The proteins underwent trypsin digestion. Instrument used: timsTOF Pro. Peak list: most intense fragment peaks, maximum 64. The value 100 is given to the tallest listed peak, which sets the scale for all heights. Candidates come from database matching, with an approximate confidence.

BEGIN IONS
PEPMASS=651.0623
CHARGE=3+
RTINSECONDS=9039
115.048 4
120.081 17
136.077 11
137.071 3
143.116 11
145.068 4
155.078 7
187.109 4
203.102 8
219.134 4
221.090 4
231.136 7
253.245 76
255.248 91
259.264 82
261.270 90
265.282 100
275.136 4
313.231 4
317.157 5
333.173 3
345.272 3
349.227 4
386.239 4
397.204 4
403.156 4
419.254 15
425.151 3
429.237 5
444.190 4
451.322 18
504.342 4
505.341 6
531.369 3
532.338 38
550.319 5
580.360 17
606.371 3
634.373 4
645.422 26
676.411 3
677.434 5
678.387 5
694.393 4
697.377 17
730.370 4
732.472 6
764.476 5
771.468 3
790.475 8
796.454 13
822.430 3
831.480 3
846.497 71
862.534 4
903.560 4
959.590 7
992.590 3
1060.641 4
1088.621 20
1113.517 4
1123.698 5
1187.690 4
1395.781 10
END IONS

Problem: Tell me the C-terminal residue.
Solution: Residue: lysine (K).

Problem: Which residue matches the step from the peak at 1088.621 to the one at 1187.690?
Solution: Gap 99.069: valine (V), residue mass 99.068.

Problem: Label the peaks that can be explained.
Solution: 451.322 [y1 +K(tmtpro)], 580.360 [y2 +E], 764.476 [y4 +LA], 992.590 [y6 +EV], 419.254 [b1 +(tmtpro)-N], 532.338 [b2 +I], 645.422 [b3 +I], 846.497 [b6 +SGG], 1088.621 [b8 +LE], 1187.690 [b9 +V], 634.373 [y3-NH3], 771.468 [b5-H2O], 504.342 [a2]

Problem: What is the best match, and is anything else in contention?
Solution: (tmtpro)-NIISGGLEVLAEK(tmtpro)
Conf.: 99%
Lower-ranked matches: none close

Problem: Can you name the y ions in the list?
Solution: y1, y2, y4 and y6.

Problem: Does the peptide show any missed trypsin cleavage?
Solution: No site was missed.

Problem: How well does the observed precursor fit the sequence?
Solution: The error is +0.2 ppm, given a calculated m/z of 651.0622.